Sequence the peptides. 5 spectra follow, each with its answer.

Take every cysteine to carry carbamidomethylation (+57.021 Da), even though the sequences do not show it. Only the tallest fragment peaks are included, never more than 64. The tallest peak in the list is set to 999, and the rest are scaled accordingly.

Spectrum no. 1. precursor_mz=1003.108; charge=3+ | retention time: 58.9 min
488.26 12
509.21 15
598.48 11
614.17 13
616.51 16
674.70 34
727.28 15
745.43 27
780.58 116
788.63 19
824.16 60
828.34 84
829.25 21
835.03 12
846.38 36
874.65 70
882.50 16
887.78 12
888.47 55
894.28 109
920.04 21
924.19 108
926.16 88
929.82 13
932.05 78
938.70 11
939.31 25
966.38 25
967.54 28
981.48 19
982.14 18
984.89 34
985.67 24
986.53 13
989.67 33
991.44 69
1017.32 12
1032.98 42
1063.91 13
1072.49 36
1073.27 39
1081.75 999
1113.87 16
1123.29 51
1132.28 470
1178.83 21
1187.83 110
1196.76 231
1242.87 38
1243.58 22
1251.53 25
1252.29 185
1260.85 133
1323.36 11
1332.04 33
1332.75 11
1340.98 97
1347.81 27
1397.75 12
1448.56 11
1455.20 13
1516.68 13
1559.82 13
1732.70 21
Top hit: VDLCQETPSTETSPDSNEGGDEEQKVR
Confidence in the match: high, 99%
Monoisotopic mass: 3006.2996 Da | Cleavages seen: 9 of 26 | Observed mass: 3006.302 Da
Annotation:
y12	1347.81
y12 2+	674.70
y14 2+	780.58
y15 2+	824.16
y17 2+	939.31
y18 2+	989.67
y20 2+	1081.75
y21 2+	1132.28
y22 2+	1196.76
y24 2+	1340.98
y24 3+	894.28
b6	745.43
b7	846.38
y21-H2O 2+	1123.29
y22-H2O 2+	1187.83
y25-H2O 3+	926.16

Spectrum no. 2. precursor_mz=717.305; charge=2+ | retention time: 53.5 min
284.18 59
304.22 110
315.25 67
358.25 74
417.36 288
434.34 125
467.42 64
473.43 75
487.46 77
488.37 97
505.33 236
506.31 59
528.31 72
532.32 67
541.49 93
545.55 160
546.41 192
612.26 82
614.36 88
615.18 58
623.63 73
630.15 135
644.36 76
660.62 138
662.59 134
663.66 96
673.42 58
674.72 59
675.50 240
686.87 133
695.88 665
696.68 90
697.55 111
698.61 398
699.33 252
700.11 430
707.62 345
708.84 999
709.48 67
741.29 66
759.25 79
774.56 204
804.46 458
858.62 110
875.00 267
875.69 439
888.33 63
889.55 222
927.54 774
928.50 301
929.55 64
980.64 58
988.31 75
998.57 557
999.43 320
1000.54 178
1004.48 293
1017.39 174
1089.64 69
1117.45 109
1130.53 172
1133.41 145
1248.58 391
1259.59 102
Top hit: GQDEEAEEEIER
Confidence in the match: high, 99%
Monoisotopic mass: 1432.5954 Da | Cleavages seen: 9 of 11 | Observed mass: 1432.595 Da
Annotation:
y2	304.22
y3	417.36
y4	546.41
y5	675.50
y6	804.46
y7	875.69
y8	1004.48
y10	1248.58
b7	759.25
b8	888.33
b9	1017.39
b10	1130.53
b11	1259.59
y4-H2O	528.31
b3-NH3	284.18
b6-H2O	612.26
b7-H2O	741.29

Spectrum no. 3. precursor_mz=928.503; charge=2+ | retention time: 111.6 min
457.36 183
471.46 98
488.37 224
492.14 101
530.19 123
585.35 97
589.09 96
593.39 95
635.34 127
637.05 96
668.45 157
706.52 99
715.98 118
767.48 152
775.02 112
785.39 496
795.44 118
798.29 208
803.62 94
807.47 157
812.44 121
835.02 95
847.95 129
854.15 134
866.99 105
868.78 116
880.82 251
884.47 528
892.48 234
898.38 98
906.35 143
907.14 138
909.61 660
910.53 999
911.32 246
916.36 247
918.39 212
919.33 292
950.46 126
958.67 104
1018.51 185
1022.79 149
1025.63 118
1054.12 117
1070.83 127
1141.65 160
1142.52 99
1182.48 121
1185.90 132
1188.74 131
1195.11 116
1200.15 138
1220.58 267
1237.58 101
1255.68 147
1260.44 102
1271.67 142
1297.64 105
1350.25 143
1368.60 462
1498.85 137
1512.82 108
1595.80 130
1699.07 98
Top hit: ITELQAEIDELININK
Confidence in the match: high, 99%
Monoisotopic mass: 1854.9939 Da | Cleavages seen: 8 of 15 | Observed mass: 1854.991 Da
Annotation:
y4	488.37
y8	958.67
y11	1271.67
y13	1512.82
b4	457.36
b5	585.35
b7	785.39
b8	898.38
b11	1255.68
b12	1368.60
b14	1595.80
b7-H2O	767.48
b11-H2O	1237.58
precursor-H2O 2+	919.33

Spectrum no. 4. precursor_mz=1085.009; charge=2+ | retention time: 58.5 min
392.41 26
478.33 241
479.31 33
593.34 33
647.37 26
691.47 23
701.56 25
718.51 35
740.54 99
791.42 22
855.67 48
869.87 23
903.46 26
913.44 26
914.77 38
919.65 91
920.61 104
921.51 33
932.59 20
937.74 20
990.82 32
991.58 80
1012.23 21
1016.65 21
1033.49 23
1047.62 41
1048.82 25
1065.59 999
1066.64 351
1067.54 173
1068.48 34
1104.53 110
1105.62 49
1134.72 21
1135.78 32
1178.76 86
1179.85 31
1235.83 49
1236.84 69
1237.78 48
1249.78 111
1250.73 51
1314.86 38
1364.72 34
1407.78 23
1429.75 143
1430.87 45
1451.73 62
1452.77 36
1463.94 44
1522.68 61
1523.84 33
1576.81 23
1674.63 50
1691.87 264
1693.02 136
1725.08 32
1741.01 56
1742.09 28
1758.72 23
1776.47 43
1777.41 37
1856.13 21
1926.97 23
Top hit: NKADSMASDAIPIDFDPYAK
Confidence in the match: high, 99%
Monoisotopic mass: 2168.0096 Da | Cleavages seen: 13 of 19 | Observed mass: 2168.003 Da
Annotation:
y4	478.33
y5	593.34
y6	740.54
y7	855.67
y9	1065.59
y10	1178.76
y11	1249.78
y12	1364.72
y13	1451.73
y16	1741.01
y17	1856.13
y18	1926.97
b6	647.37
b7	718.51
b9	920.61
b10	991.58
b11	1104.53
b13	1314.86
b14	1429.75
b15	1576.81
b16	1691.87
y9-H2O	1047.62
y17-H2O 2+	919.65
b7-NH3	701.56
b9-NH3	903.46
y4 isotope	479.31
b9 isotope	921.51
y9 isotope	1066.64
b11 isotope	1105.62
y10 isotope	1179.85
y11 isotope	1250.73
b14 isotope	1430.87
y13 isotope	1452.77
b16 isotope	1693.02
y16 isotope	1742.09

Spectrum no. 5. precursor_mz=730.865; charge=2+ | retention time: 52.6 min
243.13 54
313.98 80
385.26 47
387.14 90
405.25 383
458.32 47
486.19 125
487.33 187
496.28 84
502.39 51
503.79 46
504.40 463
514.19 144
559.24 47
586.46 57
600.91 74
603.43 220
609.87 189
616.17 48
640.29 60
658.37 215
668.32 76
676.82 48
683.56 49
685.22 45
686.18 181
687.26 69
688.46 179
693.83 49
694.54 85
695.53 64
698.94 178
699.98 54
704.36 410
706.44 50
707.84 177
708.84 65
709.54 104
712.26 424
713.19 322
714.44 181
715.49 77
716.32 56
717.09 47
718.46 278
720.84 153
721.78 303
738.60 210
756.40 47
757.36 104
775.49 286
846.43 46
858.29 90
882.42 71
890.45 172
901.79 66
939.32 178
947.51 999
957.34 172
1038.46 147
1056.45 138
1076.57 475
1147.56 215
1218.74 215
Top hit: LEAAEGDATVVTER
Confidence in the match: high, 99%
Monoisotopic mass: 1459.7155 Da | Cleavages seen: 10 of 13 | Observed mass: 1459.715 Da
Annotation:
y3	405.25
y4	504.40
y5	603.43
y6	704.36
y7	775.49
y8	890.45
y9	947.51
y10	1076.57
y11	1147.56
y12	1218.74
y12 2+	609.87
b2	243.13
b4	385.26
b5	514.19
b8	757.36
b9	858.29
b10	957.34
b11	1056.45
y3-H2O	387.14
y4-NH3	487.33
y5-NH3	586.46
y12-H2O 2+	600.91
b5-H2O	496.28
b7-H2O	668.32
b11-H2O	1038.46
a7	658.37
precursor-H2O 2+	721.78

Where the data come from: This sample is of Saccharomyces cerevisiae origin. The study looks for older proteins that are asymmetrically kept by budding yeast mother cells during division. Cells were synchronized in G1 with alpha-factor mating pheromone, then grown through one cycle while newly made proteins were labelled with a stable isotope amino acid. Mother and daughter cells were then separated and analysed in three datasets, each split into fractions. Digestion of the proteins employed trypsin. Mass spectrometer used: LTQ Orbitrap. Fragment masses are of low resolution, good to about 0.5 m/z.